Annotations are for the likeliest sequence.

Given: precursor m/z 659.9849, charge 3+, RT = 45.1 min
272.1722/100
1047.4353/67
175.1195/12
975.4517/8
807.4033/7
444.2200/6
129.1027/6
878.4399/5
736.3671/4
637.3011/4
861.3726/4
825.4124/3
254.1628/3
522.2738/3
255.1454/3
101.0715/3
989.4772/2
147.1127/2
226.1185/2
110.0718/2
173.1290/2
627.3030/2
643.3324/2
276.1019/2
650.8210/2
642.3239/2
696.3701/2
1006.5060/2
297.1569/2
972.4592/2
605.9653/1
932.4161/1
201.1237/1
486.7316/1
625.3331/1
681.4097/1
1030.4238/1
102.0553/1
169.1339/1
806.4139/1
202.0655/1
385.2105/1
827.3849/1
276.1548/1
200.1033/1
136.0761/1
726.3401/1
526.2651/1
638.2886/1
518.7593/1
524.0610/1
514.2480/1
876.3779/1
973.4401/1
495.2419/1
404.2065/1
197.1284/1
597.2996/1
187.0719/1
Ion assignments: 101.0715 is immonium Q, 102.0553 is immonium E, 129.1027 is y(1)-H2O, 147.1127 is y(1), 169.1339 is a(2), 197.1284 is b(2), 404.2065 is y(7)++, 495.2419 is y(9)-NH3++, 522.2738 is y(4), 625.3331 is b(6), 637.3011 is y(5), 696.3701 is b(7), 736.3671 is y(6), 807.4033 is y(7), 825.4124 is b(8), 827.3849 is y(15)++, 878.4399 is y(8), 972.4592 is b(9), 989.4772 is y(9)-NH3, 1006.5060 is y(9)
Top hit: VPQATQAEM[Oxidation]QAAVDSC[Carbamidomethyl]KK, 90%
Mass error: +1.7 ppm
Matched intensity: 18%
From protein: methylmalonate-semialdehyde dehydrogenase (CoA acylating) (DPMN_094828, A0A9D4L5R8)

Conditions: Taxonomy: Dreissena rostriformis bugensis. The digesting enzyme was trypsin. Instrument of acquisition: Q Exactive HF-X.